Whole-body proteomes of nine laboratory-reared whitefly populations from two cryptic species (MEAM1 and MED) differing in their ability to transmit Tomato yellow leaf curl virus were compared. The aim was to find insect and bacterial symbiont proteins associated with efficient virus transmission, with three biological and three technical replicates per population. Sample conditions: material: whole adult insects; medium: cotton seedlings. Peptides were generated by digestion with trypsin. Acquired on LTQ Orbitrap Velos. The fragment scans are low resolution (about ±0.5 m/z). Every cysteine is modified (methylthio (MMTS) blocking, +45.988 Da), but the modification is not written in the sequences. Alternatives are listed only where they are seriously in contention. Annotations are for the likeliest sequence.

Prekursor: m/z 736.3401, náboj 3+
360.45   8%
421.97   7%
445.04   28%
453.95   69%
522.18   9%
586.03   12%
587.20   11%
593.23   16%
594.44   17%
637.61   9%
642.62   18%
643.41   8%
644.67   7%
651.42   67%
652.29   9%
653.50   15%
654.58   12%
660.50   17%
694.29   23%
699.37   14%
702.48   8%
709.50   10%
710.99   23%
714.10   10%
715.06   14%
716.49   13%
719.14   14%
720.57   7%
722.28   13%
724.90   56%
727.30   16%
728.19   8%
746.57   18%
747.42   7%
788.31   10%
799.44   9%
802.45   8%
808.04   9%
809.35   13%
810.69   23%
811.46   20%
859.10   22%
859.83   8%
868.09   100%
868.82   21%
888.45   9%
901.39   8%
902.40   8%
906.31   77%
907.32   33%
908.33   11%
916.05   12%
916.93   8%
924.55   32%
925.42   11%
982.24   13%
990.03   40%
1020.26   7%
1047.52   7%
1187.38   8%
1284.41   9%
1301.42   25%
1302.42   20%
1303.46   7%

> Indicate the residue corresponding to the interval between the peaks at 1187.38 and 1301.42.
The match is asparagine (N): gap 114.04, residue mass 114.04.

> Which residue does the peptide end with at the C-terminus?
Arginine, symbol R.

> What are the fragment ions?
| m/z | ion |
|---|---|
| 522.18 | y4 |
| 593.23 | y5 +A |
| 694.29 | y6 +T |
| 809.35 | y7 +D |
| 906.31 | y8 +P |
| 453.95 | y8^2 |
| 1020.26 | y9 +N |
| 653.50 | y11^2 +RE |
| 710.99 | y12^2 +D |
| 746.57 | y13^2 +A |
| 810.69 | y14^2 +E |
| 868.09 | y15^2 +N |
| 924.55 | y16^2 +L |
| 990.03 | y17^2 +M |
| 660.50 | y17^3 |
| 1047.52 | y18^2 +D |
| 902.40 | b8 |
| 1187.38 | b10 +RE |
| 594.44 | b10^2 |
| 1301.42 | b11 +N |
| 651.42 | b11^2 |
| 808.04 | b14^2 +PDT |
| 907.32 | y8 isotope |
| 1302.42 | b11 isotope |

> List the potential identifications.
LDMLNEADRENPDTAM[+15.9949]TVR, probability 0.99